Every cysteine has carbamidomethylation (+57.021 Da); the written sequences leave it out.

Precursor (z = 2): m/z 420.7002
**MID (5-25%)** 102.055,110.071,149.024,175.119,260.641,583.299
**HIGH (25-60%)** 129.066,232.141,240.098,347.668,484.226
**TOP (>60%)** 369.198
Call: EQVDHGR (0.99)
Theoretical neutral mass: 839.3886 Da | Precursor mass error: -3.2 ppm | Matched intensity: 78% | Source protein: Viral coat protein P2 N-terminal domain-containing protein (EAY07_15855, A0AAW4ARE3) | Protein positions: 203-209 | Residues whose order the peaks leave open: E1-Q2
What each peak is:
a(1): 102.055
H immonium: 110.071
y(1): 175.119
y(2): 232.141
b(2)-H2O: 240.098
y(6)-NH3++: 347.668
y(3): 369.198
y(4): 484.226
y(5): 583.299

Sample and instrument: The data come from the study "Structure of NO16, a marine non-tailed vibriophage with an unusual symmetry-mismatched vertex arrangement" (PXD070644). Species listed for the study: Vibrio anguillarum and Elsinorevirus NO16. Conditions of this sample: strain: NO16; material: purified virions; extract: S-Trap trypsin digestion; genome: MH730557. Protein cleavage by trypsin. Spectra were acquired by HCD fragmentation; the instrument was Orbitrap Exploris 240.